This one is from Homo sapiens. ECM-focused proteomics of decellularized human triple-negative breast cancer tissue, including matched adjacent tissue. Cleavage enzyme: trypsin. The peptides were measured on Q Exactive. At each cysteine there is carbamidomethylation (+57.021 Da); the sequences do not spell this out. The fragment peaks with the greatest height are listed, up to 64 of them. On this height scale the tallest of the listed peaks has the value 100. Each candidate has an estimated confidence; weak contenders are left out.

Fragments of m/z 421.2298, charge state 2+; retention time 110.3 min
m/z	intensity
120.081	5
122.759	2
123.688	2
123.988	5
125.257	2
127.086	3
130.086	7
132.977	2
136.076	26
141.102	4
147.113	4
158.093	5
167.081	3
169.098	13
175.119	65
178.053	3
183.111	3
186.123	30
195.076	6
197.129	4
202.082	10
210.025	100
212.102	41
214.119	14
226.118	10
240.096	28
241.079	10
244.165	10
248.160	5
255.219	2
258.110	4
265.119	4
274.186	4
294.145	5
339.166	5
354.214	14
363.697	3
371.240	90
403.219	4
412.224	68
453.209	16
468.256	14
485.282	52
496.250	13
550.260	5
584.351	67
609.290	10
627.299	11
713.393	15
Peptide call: QEVNPVR (0.99)
Modifications: none
Calculated monoisotopic mass: 840.4454 Da
Precursor error: -0.4 ppm
Bonds covered: 6 of 6
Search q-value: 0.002
From protein: Versican core protein (VCAN, P13611)
Taxon: Homo sapiens
Observed mass: 840.445 Da
Stretches of unproven order: none
Ion assignments:
ion	m/z
y1-17	158.093
y1	175.119
VN-28 internal	186.123
PV internal	197.129
NP internal	212.102
VN internal	214.119
b2-18	240.096
b2-17	241.079
b2	258.110
y2	274.186
b3-18	339.166
y3-17	354.214
y3	371.240
parent-18^2+	412.224
b4-18	453.209
y4-17	468.256
y4	485.282
b5-18	550.260
y5	584.351
y6	713.393